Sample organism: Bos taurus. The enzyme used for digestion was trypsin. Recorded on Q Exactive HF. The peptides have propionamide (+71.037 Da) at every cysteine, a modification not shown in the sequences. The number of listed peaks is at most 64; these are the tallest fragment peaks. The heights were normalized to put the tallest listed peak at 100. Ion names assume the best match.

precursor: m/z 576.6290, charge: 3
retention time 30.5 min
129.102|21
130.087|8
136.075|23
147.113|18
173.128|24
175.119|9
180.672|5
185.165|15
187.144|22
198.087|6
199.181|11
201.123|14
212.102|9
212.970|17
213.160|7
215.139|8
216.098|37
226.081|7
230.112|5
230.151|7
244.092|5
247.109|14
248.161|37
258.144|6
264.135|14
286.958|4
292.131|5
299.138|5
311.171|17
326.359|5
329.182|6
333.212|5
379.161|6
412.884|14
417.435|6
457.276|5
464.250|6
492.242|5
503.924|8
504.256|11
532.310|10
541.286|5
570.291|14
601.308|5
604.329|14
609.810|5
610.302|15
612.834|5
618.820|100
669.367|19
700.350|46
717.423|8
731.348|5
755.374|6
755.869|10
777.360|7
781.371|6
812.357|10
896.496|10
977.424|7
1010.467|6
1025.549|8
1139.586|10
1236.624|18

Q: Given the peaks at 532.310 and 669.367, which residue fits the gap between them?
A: The observed gap, 137.057, agrees with the residue mass of histidine (H), 137.059.

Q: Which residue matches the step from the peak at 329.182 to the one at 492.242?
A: The gap is 163.060, which matches tyrosine (Y), residue mass 163.063.

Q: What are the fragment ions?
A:
| m/z | ion |
|---|---|
| 147.113 | y1 |
| 248.161 | y2 |
| 532.310 | y5 |
| 669.367 | y6 |
| 896.496 | y8 |
| 1025.549 | y9 |
| 1139.586 | y10 |
| 570.291 | y10++ |
| 1236.624 | y11 |
| 618.820 | y11++ |
| 700.350 | y12++ |
| 201.123 | b2 |
| 329.182 | b3 |
| 492.242 | b4 |
| 129.102 | y1-H2O |
| 130.087 | y1-NH3 |
| 230.151 | y2-H2O |
| 258.144 | y5-NH3++ |
| 609.810 | y11-H2O++ |
| 610.302 | y11-NH3++ |
| 755.374 | y13-H2O++ |
| 755.869 | y13-NH3++ |
| 311.171 | b3-H2O |
| 173.128 | a2 |
| 464.250 | a4 |
| 198.087 | int. SQ-H2O |
| 212.102 | int. PN |
| 216.098 | int. SQ |
| 226.081 | int. NE-H2O |
| 244.092 | int. NE |
| 264.135 | int. QY-CO |
| 292.131 | int. QY |
| 379.161 | int. SQY |
| 136.075 | immonium Y |

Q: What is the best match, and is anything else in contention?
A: LSQYPNENLHNAVTK
ID confidence: 99%
Next best: none in contention

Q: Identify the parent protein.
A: von Willebrand factor A domain-containing protein 8 (VWA8, F1MIM5), residues 637 to 651.

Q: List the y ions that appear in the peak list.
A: y1, y2, y5, y6, y8, y9, y10, y11 and y12.

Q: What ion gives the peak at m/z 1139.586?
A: The ion at m/z 1139.586 is y10, corresponding to the last 10 residues (NENLHNAVTK), charge 1+.